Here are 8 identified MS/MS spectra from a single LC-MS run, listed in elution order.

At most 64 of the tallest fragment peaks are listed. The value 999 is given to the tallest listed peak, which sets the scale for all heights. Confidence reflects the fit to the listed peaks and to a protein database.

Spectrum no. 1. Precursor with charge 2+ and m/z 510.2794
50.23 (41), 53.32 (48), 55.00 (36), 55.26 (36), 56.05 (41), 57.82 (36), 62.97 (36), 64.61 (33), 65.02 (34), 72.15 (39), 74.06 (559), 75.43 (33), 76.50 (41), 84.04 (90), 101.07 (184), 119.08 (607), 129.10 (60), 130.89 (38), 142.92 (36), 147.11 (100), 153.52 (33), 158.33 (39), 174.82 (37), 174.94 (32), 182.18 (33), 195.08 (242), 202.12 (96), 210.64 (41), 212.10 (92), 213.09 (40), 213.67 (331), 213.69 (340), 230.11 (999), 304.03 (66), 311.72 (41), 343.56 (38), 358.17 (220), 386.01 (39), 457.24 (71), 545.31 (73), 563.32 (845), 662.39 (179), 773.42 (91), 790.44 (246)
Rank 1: TQQVPATFK
Estimated probability: 99%
Mods: none | Mass error: -0.5 ppm | Residues the ladder does not order: T1-Q2, P5-F8
Assignments:
50.23 41 ?
53.32 48 ?
55.00 36 ?
55.26 36 ?
56.05 41 ?
57.82 36 ?
62.97 36 ?
64.61 33 ?
65.02 34 ?
72.15 39 ?
74.06 559 a1
75.43 33 ?
76.50 41 ?
84.04 90 imm(Q-17)
101.07 184 imm(Q)
119.08 607 ?
129.10 60 y1-18
130.89 38 ?
142.92 36 ?
147.11 100 y1
153.52 33 ?
158.33 39 ?
174.82 37 ?
174.94 32 ?
182.18 33 ?
195.08 242 ?
202.12 96 a2
210.64 41 ?
212.10 92 b2-18
213.09 40 b2-17
213.67 331 ?
213.69 340 ?
230.11 999 b2
304.03 66 ?
311.72 41 ?
343.56 38 ?
358.17 220 b3
386.01 39 ?
457.24 71 b4
545.31 73 y5-18
563.32 845 y5
662.39 179 y6
773.42 91 y7-17
790.44 246 y7

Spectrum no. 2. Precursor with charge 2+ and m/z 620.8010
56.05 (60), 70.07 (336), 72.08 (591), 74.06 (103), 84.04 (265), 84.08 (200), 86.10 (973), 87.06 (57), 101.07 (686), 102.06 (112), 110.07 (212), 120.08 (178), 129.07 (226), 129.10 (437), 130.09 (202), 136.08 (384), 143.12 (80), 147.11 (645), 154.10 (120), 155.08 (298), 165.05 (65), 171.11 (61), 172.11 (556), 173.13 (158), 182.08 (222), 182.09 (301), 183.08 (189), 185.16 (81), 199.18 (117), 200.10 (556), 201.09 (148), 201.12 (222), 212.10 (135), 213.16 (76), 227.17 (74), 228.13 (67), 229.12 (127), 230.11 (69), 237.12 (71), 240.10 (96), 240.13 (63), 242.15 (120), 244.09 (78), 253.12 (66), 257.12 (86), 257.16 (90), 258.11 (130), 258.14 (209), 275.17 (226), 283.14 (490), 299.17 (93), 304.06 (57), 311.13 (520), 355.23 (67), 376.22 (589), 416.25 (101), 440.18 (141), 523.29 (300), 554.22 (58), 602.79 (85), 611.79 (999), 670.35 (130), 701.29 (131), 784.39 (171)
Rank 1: QAGAENFFTQK
Estimated probability: 99%
Mods: none | Mass error: -0.8 ppm | Residues the ladder does not order: Q1-A2, A4-E5
Assignments:
56.05 60 ?
70.07 336 ?
72.08 591 ?
74.06 103 imm(T)
84.04 265 imm(E-18)
84.08 200 imm(K-17)
86.10 973 ?
87.06 57 imm(N)
101.07 686 a1
102.06 112 imm(E)
110.07 212 ?
120.08 178 imm(F)
129.07 226 int(AG)
129.10 437 y1-18
130.09 202 y1-17
136.08 384 ?
143.12 80 ?
147.11 645 y1
154.10 120 ?
155.08 298 ?
165.05 65 ?
171.11 61 ?
172.11 556 a2
173.13 158 ?
182.08 222 ?
182.09 301 b2-18
183.08 189 b2-17
185.16 81 ?
199.18 117 ?
200.10 556 b2
201.09 148 int(AE)
201.12 222 ?
212.10 135 int(TQ-18)
213.16 76 ?
227.17 74 ?
228.13 67 ?
229.12 127 ?
230.11 69 int(TQ)
237.12 71 ?
240.10 96 b3-17
240.13 63 ?
242.15 120 ?
244.09 78 int(EN)
253.12 66 ?
257.12 86 b3
257.16 90 y2-18
258.11 130 int(GAE)
258.14 209 y2-17
275.17 226 y2
283.14 490 ?
299.17 93 ?
304.06 57 ?
311.13 520 b4-17
355.23 67 ?
376.22 589 y3
416.25 101 ?
440.18 141 b5-17
523.29 300 y4
554.22 58 b6-17
602.79 85 ?
611.79 999 parent-18^2
670.35 130 y5
701.29 131 b7-17
784.39 171 y6

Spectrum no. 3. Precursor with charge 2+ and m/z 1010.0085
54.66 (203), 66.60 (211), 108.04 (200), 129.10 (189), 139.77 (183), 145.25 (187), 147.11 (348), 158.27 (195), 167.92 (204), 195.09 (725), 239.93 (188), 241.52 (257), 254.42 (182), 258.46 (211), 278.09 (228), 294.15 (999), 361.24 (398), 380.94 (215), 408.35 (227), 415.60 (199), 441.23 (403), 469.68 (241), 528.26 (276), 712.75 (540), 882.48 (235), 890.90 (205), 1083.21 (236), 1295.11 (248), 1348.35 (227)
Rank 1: GHVFSAEQRPGTPMYTLK
Estimated probability: 90%
Mods: none | Mass error: -1.0 ppm | Residues the ladder does not order: G1-H2, A6-Y15, T16-L17
Assignments:
54.66 203 ?
66.60 211 ?
108.04 200 ?
129.10 189 y1-18
139.77 183 ?
145.25 187 ?
147.11 348 y1
158.27 195 ?
167.92 204 ?
195.09 725 b2
239.93 188 ?
241.52 257 ?
254.42 182 ?
258.46 211 ?
278.09 228 ?
294.15 999 b3
361.24 398 y3
380.94 215 ?
408.35 227 ?
415.60 199 ?
441.23 403 b4
469.68 241 ?
528.26 276 b5
712.75 540 ?
882.48 235 ?
890.90 205 ?
1083.21 236 ?
1295.11 248 ?
1348.35 227 ?

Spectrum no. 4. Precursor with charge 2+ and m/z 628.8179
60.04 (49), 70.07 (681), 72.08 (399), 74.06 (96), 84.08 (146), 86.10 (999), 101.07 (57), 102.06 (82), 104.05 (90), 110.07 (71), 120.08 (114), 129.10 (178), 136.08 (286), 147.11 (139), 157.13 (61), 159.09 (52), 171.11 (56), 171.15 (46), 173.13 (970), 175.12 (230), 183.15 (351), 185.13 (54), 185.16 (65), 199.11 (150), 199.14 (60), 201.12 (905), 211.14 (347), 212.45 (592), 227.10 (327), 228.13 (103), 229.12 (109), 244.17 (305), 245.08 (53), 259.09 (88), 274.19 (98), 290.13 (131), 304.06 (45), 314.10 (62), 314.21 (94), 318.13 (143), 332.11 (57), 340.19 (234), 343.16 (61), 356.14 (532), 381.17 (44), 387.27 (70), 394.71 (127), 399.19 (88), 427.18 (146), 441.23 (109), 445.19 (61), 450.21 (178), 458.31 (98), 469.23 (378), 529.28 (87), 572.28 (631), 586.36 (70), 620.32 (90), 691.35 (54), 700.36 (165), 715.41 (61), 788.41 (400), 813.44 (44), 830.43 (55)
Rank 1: LPEEPAGIGMSR
Estimated probability: 99%
Mods: none | Mass error: -1.5 ppm | Residues the ladder does not order: G7-I8, G9-S11
Assignments:
60.04 49 imm(S)
70.07 681 imm(P)
72.08 399 ?
74.06 96 ?
84.08 146 ?
86.10 999 imm(L/I)
101.07 57 ?
102.06 82 imm(E)
104.05 90 imm(M)
110.07 71 ?
120.08 114 ?
129.10 178 ?
136.08 286 ?
147.11 139 ?
157.13 61 ?
159.09 52 ?
171.11 56 ?
171.15 46 ?
173.13 970 ?
175.12 230 y1
183.15 351 a2
185.13 54 ?
185.16 65 ?
199.11 150 ?
199.14 60 ?
201.12 905 ?
211.14 347 b2
212.45 592 ?
227.10 327 ?
228.13 103 int(GIG)
229.12 109 ?
244.17 305 ?
245.08 53 ?
259.09 88 ?
274.19 98 ?
290.13 131 ?
304.06 45 ?
314.10 62 ?
314.21 94 ?
318.13 143 ?
332.11 57 ?
340.19 234 b3
343.16 61 ?
356.14 532 int(PEE)
381.17 44 ?
387.27 70 ?
394.71 127 y8^2
399.19 88 ?
427.18 146 int(EEPA)
441.23 109 a4
445.19 61 ?
450.21 178 y4
458.31 98 ?
469.23 378 b4
529.28 87 ?
572.28 631 y11^2
586.36 70 ?
620.32 90 y6
691.35 54 y7
700.36 165 ?
715.41 61 ?
788.41 400 y8
813.44 44 ?
830.43 55 ?

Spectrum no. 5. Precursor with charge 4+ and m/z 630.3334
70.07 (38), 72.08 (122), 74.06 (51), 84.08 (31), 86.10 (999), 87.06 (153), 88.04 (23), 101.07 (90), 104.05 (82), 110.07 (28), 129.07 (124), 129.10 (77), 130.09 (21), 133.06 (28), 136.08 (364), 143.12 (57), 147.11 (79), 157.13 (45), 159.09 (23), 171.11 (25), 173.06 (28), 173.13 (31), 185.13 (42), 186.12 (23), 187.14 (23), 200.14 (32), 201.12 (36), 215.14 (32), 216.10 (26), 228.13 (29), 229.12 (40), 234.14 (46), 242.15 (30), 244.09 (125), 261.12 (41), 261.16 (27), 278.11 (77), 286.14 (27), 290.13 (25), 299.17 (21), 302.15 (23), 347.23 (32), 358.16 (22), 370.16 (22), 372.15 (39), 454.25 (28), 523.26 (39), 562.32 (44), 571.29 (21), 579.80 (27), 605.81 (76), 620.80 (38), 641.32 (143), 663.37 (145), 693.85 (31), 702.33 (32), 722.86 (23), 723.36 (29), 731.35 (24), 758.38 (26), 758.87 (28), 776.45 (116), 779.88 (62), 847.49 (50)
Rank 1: KLVHGETAASTDAYNLAITNTTVK
Estimated probability: 99%
Mods: none | Mass error: -1.2 ppm | Residues the ladder does not order: K1-A9, S10-D12, N20-T21
Assignments:
70.07 38 ?
72.08 122 imm(V)
74.06 51 y1^2
84.08 31 imm(K-17)
86.10 999 imm(L/I)
87.06 153 imm(N)
88.04 23 imm(D)
101.07 90 ?
104.05 82 ?
110.07 28 imm(H)
129.07 124 ?
129.10 77 y1-18
130.09 21 y1-17
133.06 28 ?
136.08 364 imm(Y)
143.12 57 ?
147.11 79 y1
157.13 45 int(LA-28)
159.09 23 ?
171.11 25 ?
173.06 28 ?
173.13 31 int(TV-28)
185.13 42 int(LA)
186.12 23 ?
187.14 23 int(IT-28)
200.14 32 int(NL-28)
201.12 36 int(TV)
215.14 32 int(IT)
216.10 26 int(TN)
228.13 29 int(NL)
229.12 40 ?
234.14 46 ?
242.15 30 ?
244.09 125 ?
261.12 41 ?
261.16 27 ?
278.11 77 int(YN)
286.14 27 ?
290.13 25 ?
299.17 21 int(NLA)
302.15 23 ?
347.23 32 y3
358.16 22 ?
370.16 22 ?
372.15 39 ?
454.25 28 b9^2
523.26 39 ?
562.32 44 y5
571.29 21 ?
579.80 27 ?
605.81 76 b12^2
620.80 38 ?
641.32 143 b13^2
663.37 145 y6
693.85 31 ?
702.33 32 ?
722.86 23 b14^2
723.36 29 b14^2 iso1
731.35 24 ?
758.38 26 b22^3
758.87 28 ?
776.45 116 y7
779.88 62 b15^2
847.49 50 y8

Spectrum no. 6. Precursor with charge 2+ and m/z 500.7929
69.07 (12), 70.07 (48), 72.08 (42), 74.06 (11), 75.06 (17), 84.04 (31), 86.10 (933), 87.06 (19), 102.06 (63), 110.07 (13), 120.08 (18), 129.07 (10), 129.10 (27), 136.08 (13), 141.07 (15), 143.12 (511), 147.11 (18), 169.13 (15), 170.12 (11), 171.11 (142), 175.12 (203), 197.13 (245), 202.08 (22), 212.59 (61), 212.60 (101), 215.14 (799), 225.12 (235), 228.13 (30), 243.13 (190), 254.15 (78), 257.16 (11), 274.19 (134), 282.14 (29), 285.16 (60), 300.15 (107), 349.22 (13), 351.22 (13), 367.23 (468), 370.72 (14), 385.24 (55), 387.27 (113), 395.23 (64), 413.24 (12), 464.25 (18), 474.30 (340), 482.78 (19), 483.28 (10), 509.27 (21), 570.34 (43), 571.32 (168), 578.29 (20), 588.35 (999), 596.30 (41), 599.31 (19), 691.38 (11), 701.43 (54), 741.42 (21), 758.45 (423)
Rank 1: ELGINSLVR
Estimated probability: 99%
Mods: none | Mass error: -0.0 ppm | Residues the ladder does not order: E1-L2
Assignments:
69.07 12 ?
70.07 48 ?
72.08 42 imm(V)
74.06 11 ?
75.06 17 ?
84.04 31 imm(E-18)
86.10 933 imm(L/I)
87.06 19 imm(N)
102.06 63 a1
110.07 13 ?
120.08 18 ?
129.07 10 ?
129.10 27 ?
136.08 13 ?
141.07 15 ?
143.12 511 int(LG-28)
147.11 18 ?
169.13 15 ?
170.12 11 ?
171.11 142 int(LG)
175.12 203 y1
197.13 245 ?
202.08 22 int(NS)
212.59 61 ?
212.60 101 ?
215.14 799 a2
225.12 235 b2-18
228.13 30 int(IN)
243.13 190 b2
254.15 78 ?
257.16 11 y2-17
274.19 134 y2
282.14 29 b3-18
285.16 60 int(GIN)
300.15 107 b3
349.22 13 ?
351.22 13 y6^2
367.23 468 ?
370.72 14 y7-18^2
385.24 55 a4
387.27 113 y3
395.23 64 b4-18
413.24 12 b4
464.25 18 ?
474.30 340 y4
482.78 19 ?
483.28 10 ?
509.27 21 b5-18
570.34 43 y5-18
571.32 168 y5-17
578.29 20 ?
588.35 999 y5
596.30 41 b6-18
599.31 19 ?
691.38 11 ?
701.43 54 y6
741.42 21 y7-17
758.45 423 y7

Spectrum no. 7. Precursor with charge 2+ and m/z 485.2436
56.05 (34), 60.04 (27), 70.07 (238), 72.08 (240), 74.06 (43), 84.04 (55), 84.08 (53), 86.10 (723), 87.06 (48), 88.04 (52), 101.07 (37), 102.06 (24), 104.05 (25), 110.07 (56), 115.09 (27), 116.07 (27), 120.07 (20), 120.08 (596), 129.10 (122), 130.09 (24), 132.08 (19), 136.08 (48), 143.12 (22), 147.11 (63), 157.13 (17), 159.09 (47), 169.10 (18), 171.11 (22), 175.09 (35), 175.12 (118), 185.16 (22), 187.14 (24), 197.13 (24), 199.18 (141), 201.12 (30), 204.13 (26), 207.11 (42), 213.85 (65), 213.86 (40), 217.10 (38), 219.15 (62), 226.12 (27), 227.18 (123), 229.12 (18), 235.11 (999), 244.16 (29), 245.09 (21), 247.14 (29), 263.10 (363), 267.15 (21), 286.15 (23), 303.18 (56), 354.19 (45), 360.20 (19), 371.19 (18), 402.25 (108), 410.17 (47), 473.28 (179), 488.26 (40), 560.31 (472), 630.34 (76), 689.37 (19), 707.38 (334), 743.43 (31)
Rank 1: DFFSAVQR
Estimated probability: 99%
Mods: none | Mass error: +1.1 ppm | Residues the ladder does not order: D1-F2
Assignments:
56.05 34 ?
60.04 27 imm(S)
70.07 238 ?
72.08 240 imm(V)
74.06 43 ?
84.04 55 imm(Q-17)
84.08 53 ?
86.10 723 ?
87.06 48 ?
88.04 52 a1
101.07 37 imm(Q)
102.06 24 ?
104.05 25 ?
110.07 56 ?
115.09 27 ?
116.07 27 ?
120.07 20 ?
120.08 596 imm(F)
129.10 122 ?
130.09 24 ?
132.08 19 ?
136.08 48 ?
143.12 22 int(AV-28)
147.11 63 ?
157.13 17 ?
159.09 47 ?
169.10 18 ?
171.11 22 int(AV)
175.09 35 ?
175.12 118 y1
185.16 22 ?
187.14 24 ?
197.13 24 ?
199.18 141 ?
201.12 30 ?
204.13 26 ?
207.11 42 ?
213.85 65 ?
213.86 40 ?
217.10 38 ?
219.15 62 ?
226.12 27 ?
227.18 123 ?
229.12 18 ?
235.11 999 a2
244.16 29 ?
245.09 21 b2-18
247.14 29 ?
263.10 363 b2
267.15 21 ?
286.15 23 y2-17
303.18 56 y2
354.19 45 y6^2
360.20 19 ?
371.19 18 ?
402.25 108 y3
410.17 47 b3
473.28 179 y4
488.26 40 ?
560.31 472 y5
630.34 76 ?
689.37 19 y6-18
707.38 334 y6
743.43 31 ?

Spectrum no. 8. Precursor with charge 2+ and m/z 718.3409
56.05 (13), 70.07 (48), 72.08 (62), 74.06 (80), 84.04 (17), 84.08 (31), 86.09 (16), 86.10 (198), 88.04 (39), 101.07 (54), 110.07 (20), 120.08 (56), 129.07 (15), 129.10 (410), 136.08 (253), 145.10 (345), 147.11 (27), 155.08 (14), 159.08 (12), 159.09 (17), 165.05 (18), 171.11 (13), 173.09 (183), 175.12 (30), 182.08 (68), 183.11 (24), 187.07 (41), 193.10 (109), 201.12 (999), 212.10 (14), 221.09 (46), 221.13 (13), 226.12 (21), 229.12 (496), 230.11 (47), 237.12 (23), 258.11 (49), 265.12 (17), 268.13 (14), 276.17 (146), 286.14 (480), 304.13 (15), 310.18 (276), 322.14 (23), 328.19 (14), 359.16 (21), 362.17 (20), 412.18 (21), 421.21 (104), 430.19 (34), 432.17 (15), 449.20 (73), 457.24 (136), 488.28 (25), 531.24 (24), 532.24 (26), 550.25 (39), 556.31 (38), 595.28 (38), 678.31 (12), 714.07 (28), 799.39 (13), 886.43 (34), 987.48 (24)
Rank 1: DLGYTSNEVFKY
Estimated probability: 99%
Mods: none | Mass error: +0.4 ppm | Residues the ladder does not order: D1-L2, N7-E8
Assignments:
56.05 13 ?
70.07 48 ?
72.08 62 imm(V)
74.06 80 imm(T)
84.04 17 imm(E-18)
84.08 31 imm(K-17)
86.09 16 ?
86.10 198 imm(L/I)
88.04 39 a1
101.07 54 ?
110.07 20 ?
120.08 56 imm(F)
129.07 15 ?
129.10 410 ?
136.08 253 imm(Y)
145.10 345 ?
147.11 27 ?
155.08 14 ?
159.08 12 ?
159.09 17 ?
165.05 18 ?
171.11 13 int(LG)
173.09 183 ?
175.12 30 ?
182.08 68 y1
183.11 24 ?
187.07 41 ?
193.10 109 int(GY-28)
201.12 999 a2
212.10 14 ?
221.09 46 int(GY)
221.13 13 ?
226.12 21 ?
229.12 496 b2
230.11 47 ?
237.12 23 int(YT-28)
258.11 49 ?
265.12 17 int(YT)
268.13 14 b3-18
276.17 146 int(FK)
286.14 480 b3
304.13 15 int(GYT-18)
310.18 276 y2
322.14 23 int(GYT)
328.19 14 ?
359.16 21 ?
362.17 20 ?
412.18 21 ?
421.21 104 a4
430.19 34 int(SNEV)
432.17 15 int(TSNE)
449.20 73 b4
457.24 136 y3
488.28 25 ?
531.24 24 ?
532.24 26 b5-18
550.25 39 b5
556.31 38 y4
595.28 38 y10-18^2
678.31 12 ?
714.07 28 ?
799.39 13 y6
886.43 34 y7
987.48 24 y8

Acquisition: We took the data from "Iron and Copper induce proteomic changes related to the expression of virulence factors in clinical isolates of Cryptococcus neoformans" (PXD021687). The sample comes from Cryptococcus neoformans VNI. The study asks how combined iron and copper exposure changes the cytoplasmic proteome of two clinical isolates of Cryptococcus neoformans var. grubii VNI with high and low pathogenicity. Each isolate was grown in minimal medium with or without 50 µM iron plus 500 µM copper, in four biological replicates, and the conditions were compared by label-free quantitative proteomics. The sample: strain: clinical isolate 2807 (VNI); material: cytoplasmic protein extract of yeast cells; medium: minimal medium. Protease for the digest: trypsin. Instrument of acquisition: Q Exactive HF.